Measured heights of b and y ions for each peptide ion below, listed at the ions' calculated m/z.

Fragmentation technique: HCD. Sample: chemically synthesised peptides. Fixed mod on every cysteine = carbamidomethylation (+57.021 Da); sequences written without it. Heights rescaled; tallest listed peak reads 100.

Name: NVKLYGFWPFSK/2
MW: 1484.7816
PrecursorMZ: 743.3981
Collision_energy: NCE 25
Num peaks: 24
147.113 5 y1
214.119 26 b2
234.145 15 y2
342.214 16 b3
381.213 5 y3
455.298 47 b4
478.266 67 y4
553.295 2 b9(2+)
618.361 21 b5
636.842 100 y10(2+)
664.345 18 y5
670.345 1 b11(2+)
675.382 3 b6
686.377 12 y11(2+)
811.414 8 y6
822.451 9 b7
868.435 41 y7
1008.530 21 b8
1031.499 69 y8
1105.583 2 b9
1144.583 59 y9
1252.651 5 b10
1272.678 28 y10
1339.683 3 b11

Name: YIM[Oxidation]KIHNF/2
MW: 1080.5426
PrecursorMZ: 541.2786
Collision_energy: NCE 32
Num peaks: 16
166.086 70 y1
277.155 44 b2
280.129 31 y2
401.718 7 b6(2+)
403.205 20 y6(2+)
417.188 75 y3
424.190 18 b3
458.739 17 b7(2+)
459.747 35 y7(2+)
530.272 22 y4
552.285 8 b4
658.367 44 y5
665.369 11 b5
802.428 13 b6
805.403 100 y6
918.487 15 y7

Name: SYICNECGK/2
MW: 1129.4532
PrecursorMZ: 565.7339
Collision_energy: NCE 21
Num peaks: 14
147.113 2 y1
204.134 7 y2
251.103 71 b2
364.187 23 b3
384.144 2 y6(2+)
440.686 83 y7(2+)
493.208 5 y4
522.218 11 y8(2+)
524.217 5 b4
607.250 22 y5
638.260 1 b5
767.281 100 y6
880.365 93 y7
927.333 3 b7

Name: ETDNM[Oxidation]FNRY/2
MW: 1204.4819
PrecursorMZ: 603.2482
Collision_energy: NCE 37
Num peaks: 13
182.081 8 y1
231.098 5 b2
338.182 37 y2
346.124 1 b3
373.668 2 y5(2+)
452.225 67 y3
460.167 2 b4
599.294 100 y4
607.203 1 b5
746.329 18 y5
860.372 13 y6
975.399 13 y7
1024.415 1 b8

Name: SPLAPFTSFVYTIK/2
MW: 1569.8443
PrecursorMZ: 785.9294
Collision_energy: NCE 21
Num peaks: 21
147.113 2 y1
185.092 5 b2
298.176 29 b3
361.245 2 y3
369.213 100 b4
466.266 2 b5
524.308 3 y4
601.826 18 y10(2+)
613.334 2 b6
637.345 9 y11(2+)
693.887 2 y12(2+)
714.382 2 b7
742.413 5 y13(2+)
770.445 2 y6
857.477 3 y7
958.524 3 y8
1047.551 1 b10
1105.593 3 y9
1202.646 100 y10
1273.683 11 y11
1386.767 3 y12

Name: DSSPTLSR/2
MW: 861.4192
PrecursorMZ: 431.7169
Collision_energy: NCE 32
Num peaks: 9
175.119 23 y1
203.066 8 b2
262.151 12 y2
287.171 40 y5(2+)
330.687 2 y6(2+)
375.235 22 y3
476.283 44 y4
573.336 100 y5
660.367 29 y6

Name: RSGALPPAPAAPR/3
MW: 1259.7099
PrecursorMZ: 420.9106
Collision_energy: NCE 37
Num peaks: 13
175.119 8 y1
256.153 15 y5(2+)
272.172 6 y2
291.672 3 y6(2+)
340.198 2 y7(2+)
343.209 9 y3
372.199 24 b4
414.246 20 y4
485.283 100 b5
511.299 53 y5
582.336 10 y6
679.389 26 y7
750.426 3 b8

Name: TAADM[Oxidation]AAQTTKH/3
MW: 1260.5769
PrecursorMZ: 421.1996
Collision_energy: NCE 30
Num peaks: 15
156.077 100 y1
173.092 78 b2
284.172 17 y2
378.704 6 y7(2+)
385.219 11 y3
452.221 36 y8(2+)
486.267 32 y4
506.192 12 b5
509.735 47 y9(2+)
545.253 62 y10(2+)
577.229 12 b6
580.772 17 y11(2+)
614.326 27 y5
685.363 41 y6
756.400 40 y7

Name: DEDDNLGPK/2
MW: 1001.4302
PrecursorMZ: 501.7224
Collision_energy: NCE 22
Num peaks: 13
147.113 2 y1
244.166 7 y2
245.077 52 b2
301.187 16 y3
360.104 6 b3
414.271 4 y4
444.209 2 y8(2+)
475.131 1 b4
528.314 5 y5
589.174 1 b5
643.341 16 y6
702.258 3 b6
758.368 100 y7

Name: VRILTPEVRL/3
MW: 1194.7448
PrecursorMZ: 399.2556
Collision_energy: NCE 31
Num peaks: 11
256.177 21 b2
288.203 3 y2
292.200 12 b5(2+)
307.187 80 y5(2+)
369.261 30 b3
387.271 55 y3
482.345 66 b4
516.314 53 y4
583.393 29 b5
613.367 100 y5
714.414 3 y6

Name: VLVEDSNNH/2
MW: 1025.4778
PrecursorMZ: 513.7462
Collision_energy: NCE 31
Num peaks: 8
156.077 20 y1
213.160 100 b2
270.120 11 y2
471.195 23 y4
586.222 43 y5
715.264 67 y6
814.333 97 y7
927.417 12 y8

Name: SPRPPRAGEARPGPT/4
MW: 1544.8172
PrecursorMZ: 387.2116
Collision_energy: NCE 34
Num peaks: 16
217.118 5 y2
341.193 4 b3
346.204 3 b6(2+)
371.193 3 y4
392.551 27 b11(3+)
410.233 2 b8(2+)
424.902 9 b12(3+)
438.246 8 b4
443.909 100 b13(3+)
454.585 3 y13(3+)
474.754 11 b9(2+)
486.936 27 y14(3+)
510.273 5 b10(2+)
554.797 5 y11(2+)
598.331 1 y6
603.323 10 y12(2+)

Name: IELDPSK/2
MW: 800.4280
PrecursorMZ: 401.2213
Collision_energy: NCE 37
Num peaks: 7
147.113 18 y1
234.145 34 y2
243.134 11 b2
331.198 100 y3
446.225 8 y4
559.309 4 y5
688.351 5 y6

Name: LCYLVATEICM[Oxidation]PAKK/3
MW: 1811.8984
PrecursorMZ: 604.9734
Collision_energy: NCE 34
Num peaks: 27
147.113 29 y1
274.122 100 b2
275.208 16 y2
346.245 4 y3
375.685 5 y6(2+)
432.228 11 y7(2+)
437.185 93 b3
443.298 71 y4
496.749 5 y8(2+)
547.273 20 y9(2+)
550.269 11 b4
582.791 35 y10(2+)
590.333 18 y5
632.325 25 y11(2+)
649.338 9 b5
688.867 16 y12(2+)
720.375 4 b6
750.364 52 y6
770.399 13 y13(2+)
850.414 6 y14(2+)
863.448 39 y7
950.465 2 b8
992.490 26 y8
1093.538 38 y9
1164.575 49 y10
1263.644 19 y11
1376.728 5 y12